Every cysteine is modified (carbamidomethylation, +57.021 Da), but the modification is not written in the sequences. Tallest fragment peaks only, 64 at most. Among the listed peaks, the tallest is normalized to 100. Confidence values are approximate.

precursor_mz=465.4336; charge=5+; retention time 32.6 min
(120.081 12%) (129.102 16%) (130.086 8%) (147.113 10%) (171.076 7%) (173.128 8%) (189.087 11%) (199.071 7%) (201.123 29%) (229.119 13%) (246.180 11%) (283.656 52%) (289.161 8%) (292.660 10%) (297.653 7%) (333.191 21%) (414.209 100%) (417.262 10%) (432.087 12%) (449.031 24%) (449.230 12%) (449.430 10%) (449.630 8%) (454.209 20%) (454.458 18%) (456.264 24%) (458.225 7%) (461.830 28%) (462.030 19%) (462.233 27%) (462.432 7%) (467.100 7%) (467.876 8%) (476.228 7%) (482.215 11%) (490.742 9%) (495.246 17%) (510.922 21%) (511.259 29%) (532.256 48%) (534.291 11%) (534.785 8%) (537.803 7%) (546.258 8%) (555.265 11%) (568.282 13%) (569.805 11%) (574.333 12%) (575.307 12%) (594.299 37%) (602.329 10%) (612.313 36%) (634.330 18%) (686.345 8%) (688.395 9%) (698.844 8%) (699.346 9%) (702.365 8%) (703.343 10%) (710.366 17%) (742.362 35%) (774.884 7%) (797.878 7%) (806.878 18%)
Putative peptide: ARADPTVESEEAFKNRM[Oxidation]EVK, probability 0.99
PTMs: oxidation on M17
Formula: C97H159N29O35S
Error: +1.8 ppm
Bond coverage: 12 of 19
From protein: Mortality factor 4-like protein 2 (MORF4L2, Q15014)
Position in protein: 103-122
Protein's organism: Homo sapiens
Order not shown by the fragments: A1-R2, A3-D4, F13-E18
Labelled peaks:
m/z 147.113: y1
m/z 246.180: y2
m/z 534.291: y8²⁺
m/z 569.805: y9²⁺
m/z 634.330: y10²⁺
m/z 698.844: y11²⁺
m/z 742.362: y12²⁺
m/z 495.246: y12³⁺
m/z 806.878: y13²⁺
m/z 699.346: y18³⁺
m/z 414.209: b4
m/z 511.259: b5
m/z 612.313: b6
m/z 129.102: y1-H2O
m/z 130.086: y1-NH3
m/z 537.803: y9-CH4SO²⁺
m/z 602.329: y10-CH4SO²⁺
m/z 710.366: y12-CH4SO²⁺
m/z 774.884: y13-CH4SO²⁺
m/z 797.878: y13-H2O²⁺
m/z 594.299: b6-H2O
m/z 297.653: b6-H2O²⁺
m/z 461.830: precursor-H2O⁵⁺
m/z 462.030: precursor-NH3⁵⁺
m/z 173.128: TV-CO internal
m/z 201.123: TV internal
m/z 229.119: VE internal
m/z 532.256: RM[Oxidation]EV internal
m/z 120.081: F immonium
m/z 462.233: precursor-NH3⁵⁺+i
m/z 462.432: precursor-NH3⁵⁺+2i

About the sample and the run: The sample comes from Homo sapiens. Peptides were produced with trypsin as the protease. Precursors were fragmented using HCD.